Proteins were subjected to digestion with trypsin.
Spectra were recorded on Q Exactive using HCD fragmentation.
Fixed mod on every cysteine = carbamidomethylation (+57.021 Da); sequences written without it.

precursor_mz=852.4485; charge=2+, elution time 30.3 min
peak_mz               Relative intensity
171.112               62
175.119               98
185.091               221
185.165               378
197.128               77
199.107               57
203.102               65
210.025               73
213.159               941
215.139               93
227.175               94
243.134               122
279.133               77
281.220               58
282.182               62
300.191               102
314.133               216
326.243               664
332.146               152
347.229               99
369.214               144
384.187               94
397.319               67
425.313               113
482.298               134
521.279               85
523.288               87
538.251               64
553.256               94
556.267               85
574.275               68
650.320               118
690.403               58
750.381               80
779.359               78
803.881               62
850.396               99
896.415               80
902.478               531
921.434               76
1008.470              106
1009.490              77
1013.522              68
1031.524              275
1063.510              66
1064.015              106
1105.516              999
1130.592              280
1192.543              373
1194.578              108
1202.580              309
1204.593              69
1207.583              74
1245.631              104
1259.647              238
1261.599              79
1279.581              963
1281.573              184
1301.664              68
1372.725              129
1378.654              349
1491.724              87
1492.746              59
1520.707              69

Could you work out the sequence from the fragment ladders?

Precursor neutral mass is 1702.882 Da (m/z 852.4485, charge state 2+).

Starting from water plus a proton (19.018), the y series reads from the C-terminus:
y? 521.279: +502.261 = a stretch of undetermined residues
y? 650.320: +129.041 = E
y? 779.359: +129.039 = E
y? 850.396: +71.037 = A
y? 921.434: +71.038 = A
y? 1008.470: +87.036 = S
y? 1105.516: +97.046 = P
y? 1192.543: +87.027 = S
y? 1279.581: +87.038 = S
y? 1378.654: +99.073 = V
y? 1491.724: +113.070 = L/I
MH+ exceeds the last y ion by 212.17, corresponding to maybe L/I + V; order not shown

The b ions, taken from the N-terminus, build up from a proton (1.007):
b2 213.159: +212.152 = maybe L/I + V; order not shown
b3 326.243: +113.084 = L/I
b4 425.313: +99.070 = V

What the steps support is [212.152]LVSSPSAAEE[502.261]; they leave the rest open. L = Leu or Ile.

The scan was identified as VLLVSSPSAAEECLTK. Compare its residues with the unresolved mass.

VL weighs 212.152, for the gap of 212.152.
C(cam)LTK weighs 502.257, for the gap of 502.261.
Calculated mass 1702.881 Da; observed 1702.882 Da.

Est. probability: 99%
Interpreted peaks:
y10 1105.52
y12 1279.58
b2 213.16
b3 326.24
a2 185.17
y11 1192.54
y13 1378.65
int SP 185.09
y5 650.32
b4 425.31
y9 1008.47
int LVS 300.19
y7 850.40
int LL 227.18
y10(2+) 553.26
int LT 215.14
y14 1491.72
y4 521.28
y6 779.36
int LT-18 197.13
y8 921.43
a4 397.32
int LVS-18 282.18